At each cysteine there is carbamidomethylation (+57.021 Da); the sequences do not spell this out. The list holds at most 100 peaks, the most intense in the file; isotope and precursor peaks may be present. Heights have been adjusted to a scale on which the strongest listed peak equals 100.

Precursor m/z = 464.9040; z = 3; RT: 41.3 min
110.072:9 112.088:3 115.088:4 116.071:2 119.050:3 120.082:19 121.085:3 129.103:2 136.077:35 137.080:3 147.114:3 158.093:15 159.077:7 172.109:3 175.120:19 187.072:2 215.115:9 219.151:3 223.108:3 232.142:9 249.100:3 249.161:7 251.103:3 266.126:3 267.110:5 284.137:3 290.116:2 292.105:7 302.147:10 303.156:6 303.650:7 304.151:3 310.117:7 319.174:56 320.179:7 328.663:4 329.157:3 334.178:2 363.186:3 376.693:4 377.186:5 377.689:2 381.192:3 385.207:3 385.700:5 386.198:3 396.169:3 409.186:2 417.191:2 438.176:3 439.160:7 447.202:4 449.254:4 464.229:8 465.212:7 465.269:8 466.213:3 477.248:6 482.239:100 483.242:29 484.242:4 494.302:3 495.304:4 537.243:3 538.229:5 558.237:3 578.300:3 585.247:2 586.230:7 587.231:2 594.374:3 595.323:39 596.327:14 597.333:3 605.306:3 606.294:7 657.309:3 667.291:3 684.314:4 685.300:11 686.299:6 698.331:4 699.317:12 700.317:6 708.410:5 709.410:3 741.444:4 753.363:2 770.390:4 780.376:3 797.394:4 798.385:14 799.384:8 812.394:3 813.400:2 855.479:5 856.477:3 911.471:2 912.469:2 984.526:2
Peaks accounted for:
m/z 175.120: y1+
m/z 232.142: y2+
m/z 319.174: y3+
m/z 482.239: y4+
m/z 595.323: y5+
m/z 708.410: y6+
m/z 855.479: y7+
m/z 984.526: y8+
m/z 409.186: b4+
m/z 538.229: b5+
m/z 685.300: b6+
m/z 798.385: b7+
m/z 911.471: b8+
m/z 158.093: y1-NH3+
m/z 215.115: y2-NH3+
m/z 302.147: y3-NH3+
m/z 464.229: y4-H2O+
m/z 578.300: y5-NH3+
m/z 667.291: b6-H2O+
m/z 780.376: b7-H2O+
m/z 129.103: a2+
m/z 381.192: a4+
m/z 770.390: a7+
m/z 223.108: YS-CO internal
m/z 251.103: YS internal
m/z 267.110: HQ[+0.9840] internal
m/z 310.117: GDH internal
m/z 439.160: GDHQ[+0.9840] internal
m/z 110.072: immonium H
m/z 112.088: immonium R-NH3
m/z 120.082: immonium F
m/z 136.077: immonium Y
m/z 121.085: immonium F M+1
m/z 137.080: immonium Y M+1
m/z 320.179: y3+ M+1
m/z 483.242: y4+ M+1
m/z 484.242: y4+ M+2
m/z 596.327: y5+ M+1
m/z 597.333: y5+ M+2
m/z 686.299: b6+ M+1
m/z 709.410: y6+ M+1
m/z 799.384: b7+ M+1
m/z 856.477: y7+ M+1
m/z 912.469: b8+ M+1
Best match: VGDHQ[+0.9840]FLLYSGR (very strong)
Modifications: deamidation on Q5
Elemental formula: C63H93N17O19
Mass error: +4.9 ppm
Precursor neutral mass: 1391.690 Da

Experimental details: The sample was obtained from Homo sapiens. The proteins underwent trypsin digestion. Fragmentation technique: HCD.